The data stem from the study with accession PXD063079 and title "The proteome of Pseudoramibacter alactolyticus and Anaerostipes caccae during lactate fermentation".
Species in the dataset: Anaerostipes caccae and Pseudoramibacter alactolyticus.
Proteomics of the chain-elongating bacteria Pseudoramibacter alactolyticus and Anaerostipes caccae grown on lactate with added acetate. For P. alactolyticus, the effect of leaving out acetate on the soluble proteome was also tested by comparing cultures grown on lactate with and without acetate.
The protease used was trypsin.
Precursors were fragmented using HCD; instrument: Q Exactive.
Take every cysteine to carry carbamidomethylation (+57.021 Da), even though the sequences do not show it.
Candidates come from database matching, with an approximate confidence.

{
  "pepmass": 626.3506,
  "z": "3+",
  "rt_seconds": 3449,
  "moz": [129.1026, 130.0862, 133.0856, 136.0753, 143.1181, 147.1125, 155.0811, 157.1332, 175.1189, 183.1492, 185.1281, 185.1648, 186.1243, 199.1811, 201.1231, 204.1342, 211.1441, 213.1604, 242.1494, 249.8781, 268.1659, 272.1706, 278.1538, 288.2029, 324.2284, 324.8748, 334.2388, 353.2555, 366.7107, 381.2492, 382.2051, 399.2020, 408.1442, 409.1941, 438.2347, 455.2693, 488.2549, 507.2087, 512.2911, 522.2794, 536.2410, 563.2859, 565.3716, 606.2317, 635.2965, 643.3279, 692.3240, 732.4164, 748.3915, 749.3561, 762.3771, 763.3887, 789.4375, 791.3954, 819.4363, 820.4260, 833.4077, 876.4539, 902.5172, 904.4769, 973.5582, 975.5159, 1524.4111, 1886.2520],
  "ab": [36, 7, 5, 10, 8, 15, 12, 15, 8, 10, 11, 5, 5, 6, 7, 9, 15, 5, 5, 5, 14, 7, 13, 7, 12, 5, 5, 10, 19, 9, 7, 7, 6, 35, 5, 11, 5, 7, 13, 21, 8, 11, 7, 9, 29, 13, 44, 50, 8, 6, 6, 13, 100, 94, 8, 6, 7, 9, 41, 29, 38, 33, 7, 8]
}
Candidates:
* GVKYDEVIAIGPLIMMK [firm, 99%]
Chemical formula: C86H145N19O23S2
Mass error: +5.2 ppm
Cleavages seen: 11 of 16
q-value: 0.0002
From protein: Oxidoreductase NAD-binding domain protein (ANACAC_02626, B0MGB6)
Observed mass: 1876.030 Da
Residues whose order the peaks leave open: G1-D5, P12-L13
Labelled peaks:
mz,ion
129.1026,a2
130.0862,y1-17
136.0753,immonium Y
147.1125,y1
155.0811,int. GP
157.1332,int. IA-28
183.1492,int. PL-28
185.1281,int. IA
185.1648,int. VI-28
211.1441,int. PL
213.1604,int. VI
242.1494,int. AIG
268.1659,b3-17
278.1538,y2
324.2284,int. PLI
366.7107,y6^2+
381.2492,int. IGPL
409.1941,y3
455.2693,int. PLIM
507.2087,int. YDEV
522.2794,y4
563.2859,b5
692.3240,b6
732.4164,y6
789.4375,y7
791.3954,b7
902.5172,y8
904.4769,b8
973.5582,y9
975.5159,b9